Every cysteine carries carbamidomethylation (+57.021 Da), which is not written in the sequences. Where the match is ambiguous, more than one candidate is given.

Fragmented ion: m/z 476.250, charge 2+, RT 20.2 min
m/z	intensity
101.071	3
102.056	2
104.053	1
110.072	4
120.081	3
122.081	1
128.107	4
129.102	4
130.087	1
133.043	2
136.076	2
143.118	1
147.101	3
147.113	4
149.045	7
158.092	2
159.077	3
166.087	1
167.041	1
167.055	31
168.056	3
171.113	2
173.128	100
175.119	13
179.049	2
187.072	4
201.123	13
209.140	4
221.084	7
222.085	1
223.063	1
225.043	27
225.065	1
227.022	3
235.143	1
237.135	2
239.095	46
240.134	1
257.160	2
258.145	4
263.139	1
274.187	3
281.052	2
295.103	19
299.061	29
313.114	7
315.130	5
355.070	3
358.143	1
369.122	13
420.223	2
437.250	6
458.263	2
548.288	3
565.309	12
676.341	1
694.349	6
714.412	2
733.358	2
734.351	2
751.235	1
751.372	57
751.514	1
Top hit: SLGEQYVR
Confidence: firm, 99%
Close rivals: none close
Mods: none
Elemental formula: C41H66N12O14
Explained intensity: 51%
Ion assignments:
101.071	3	imm. Q
102.056	2	imm. E
104.053	1	?
110.072	4	?
120.081	3	?
122.081	1	?
128.107	4	?
129.102	4	?
130.087	1	?
133.043	2	?
136.076	2	imm. Y
143.118	1	internal LG-CO
147.101	3	?
147.113	4	?
149.045	7	?
158.092	2	y1-NH3
159.077	3	internal GE-CO
166.087	1	?
167.041	1	?
167.055	31	?
168.056	3	?
171.113	2	internal LG
173.128	100	a2
175.119	13	y1
179.049	2	?
187.072	4	internal GE
201.123	13	b2
209.140	4	?
221.084	7	?
222.085	1	?
223.063	1	?
225.043	27	?
225.065	1	?
227.022	3	?
235.143	1	internal YV-CO
237.135	2	?
239.095	46	?
240.134	1	b3-H2O
257.160	2	y2-NH3
258.145	4	b3
263.139	1	internal YV
274.187	3	y2
281.052	2	?
295.103	19	?
299.061	29	?
313.114	7	?
315.130	5	internal GEQ
355.070	3	?
358.143	1	?
369.122	13	?
420.223	2	y3-NH3
437.250	6	y3
458.263	2	?
548.288	3	y4-NH3
565.309	12	y4
676.341	1	y5-H2O
694.349	6	y5
714.412	2	?
733.358	2	y6-H2O
734.351	2	y6-NH3
751.235	1	?
751.372	57	y6
751.514	1	?

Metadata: Derived from Chlamydomonas reinhardtii. Conditions of this sample: strain: 21gr (CC-1690, mt+); genotype: wild type; material: cilia. Digested with trypsin. Precursors were fragmented using HCD; instrument: Q Exactive HF.